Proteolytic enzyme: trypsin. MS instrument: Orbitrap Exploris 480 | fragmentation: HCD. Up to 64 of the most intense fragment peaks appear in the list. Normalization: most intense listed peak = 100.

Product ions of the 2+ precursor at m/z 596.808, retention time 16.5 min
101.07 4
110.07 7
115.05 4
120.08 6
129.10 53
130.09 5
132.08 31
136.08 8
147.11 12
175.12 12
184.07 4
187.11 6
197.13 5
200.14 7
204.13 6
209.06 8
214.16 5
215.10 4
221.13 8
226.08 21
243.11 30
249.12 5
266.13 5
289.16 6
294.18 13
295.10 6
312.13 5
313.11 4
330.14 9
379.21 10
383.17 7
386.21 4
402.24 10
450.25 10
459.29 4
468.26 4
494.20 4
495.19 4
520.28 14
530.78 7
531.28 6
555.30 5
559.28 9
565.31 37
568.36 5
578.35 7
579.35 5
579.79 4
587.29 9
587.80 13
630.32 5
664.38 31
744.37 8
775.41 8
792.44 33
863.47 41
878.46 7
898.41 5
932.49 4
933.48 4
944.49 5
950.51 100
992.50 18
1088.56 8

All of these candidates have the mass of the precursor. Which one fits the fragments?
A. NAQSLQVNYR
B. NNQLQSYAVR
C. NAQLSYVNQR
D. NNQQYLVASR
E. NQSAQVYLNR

The answer is NQSAQVYLNR, option E.

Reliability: confident, 99%
Explained peaks: y1 at 175.12; y2 at 289.16; y3 at 402.24; y4 at 565.31; y5 at 664.38; y6 at 792.44; y7 at 863.47; y8 at 950.51; b2 at 243.11; b3 at 330.14; y6-NH3 at 775.41; y8-H2O at 932.49; y8-NH3 at 933.48; y9-H2O²⁺ at 530.78; y9-NH3²⁺ at 531.28; b2-NH3 at 226.08; b3-H2O at 312.13; b3-NH3 at 313.11; b4-H2O at 383.17; parent-H2O²⁺ at 587.80; imm Q at 101.07; imm Y at 136.08